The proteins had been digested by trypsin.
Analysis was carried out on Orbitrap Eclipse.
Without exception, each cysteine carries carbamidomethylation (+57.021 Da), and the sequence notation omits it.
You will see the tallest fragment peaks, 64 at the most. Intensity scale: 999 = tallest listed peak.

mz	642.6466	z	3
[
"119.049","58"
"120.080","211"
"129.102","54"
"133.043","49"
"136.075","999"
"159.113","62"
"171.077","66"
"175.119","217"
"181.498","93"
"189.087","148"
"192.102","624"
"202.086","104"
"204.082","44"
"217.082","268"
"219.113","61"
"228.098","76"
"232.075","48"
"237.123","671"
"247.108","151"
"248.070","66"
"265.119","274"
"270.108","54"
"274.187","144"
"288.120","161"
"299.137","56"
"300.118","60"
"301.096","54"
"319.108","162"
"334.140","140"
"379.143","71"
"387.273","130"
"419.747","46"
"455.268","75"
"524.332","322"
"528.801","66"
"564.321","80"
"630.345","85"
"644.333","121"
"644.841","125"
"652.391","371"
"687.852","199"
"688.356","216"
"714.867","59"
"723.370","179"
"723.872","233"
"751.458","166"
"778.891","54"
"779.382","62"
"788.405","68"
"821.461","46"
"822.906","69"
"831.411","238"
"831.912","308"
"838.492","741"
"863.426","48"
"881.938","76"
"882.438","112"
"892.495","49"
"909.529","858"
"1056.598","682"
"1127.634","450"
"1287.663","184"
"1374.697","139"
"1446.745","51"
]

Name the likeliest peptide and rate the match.
- YTSEASCAFASVQHLVR, 0.99

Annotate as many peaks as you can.
m/z 120.080: immonium F
m/z 133.043: immonium C(cam)
m/z 136.075: immonium Y
m/z 171.077: TS-H2O internal
m/z 175.119: y1
m/z 189.087: TS internal
m/z 204.082: CA-CO internal
m/z 217.082: SE internal
m/z 219.113: AF internal
m/z 232.075: CA internal
m/z 237.123: a2
m/z 247.108: b2-H2O
m/z 248.070: SC internal
m/z 265.119: b2
m/z 270.108: SEA-H2O internal
m/z 274.187: y2
m/z 288.120: SEA internal
m/z 301.096: ASC-H2O internal
m/z 319.108: ASC internal
m/z 334.140: b3-H2O
m/z 379.143: CAF internal
m/z 387.273: y3
m/z 419.747: y7 2+
m/z 455.268: y8 2+
m/z 524.332: y4
m/z 528.801: y9 2+
m/z 564.321: y10 2+
m/z 644.333: y11 2+
m/z 644.841: y11 2+ iso1
m/z 652.391: y5
m/z 687.852: y12 2+
m/z 688.356: y12 2+ iso1
m/z 723.370: y13 2+
m/z 723.872: y13 2+ iso1
m/z 751.458: y6
m/z 778.891: y14-H2O 2+
m/z 779.382: y14-NH3 2+
m/z 821.461: y7-NH3
m/z 831.411: y15 2+
m/z 831.912: y15 2+ iso1
m/z 838.492: y7
m/z 881.938: y16 2+
m/z 882.438: y16 2+ iso1
m/z 892.495: y8-NH3
m/z 909.529: y8
m/z 1056.598: y9
m/z 1127.634: y10
m/z 1287.663: y11
m/z 1374.697: y12

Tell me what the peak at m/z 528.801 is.
The annotation at m/z 528.801 is y9 2+, which stands for the last 9 residues (FASVQHLVR), charge 2+.

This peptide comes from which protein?
Cytochrome b (MT-CYB, O20672), residues 54 to 70 (shared; other genes: 4).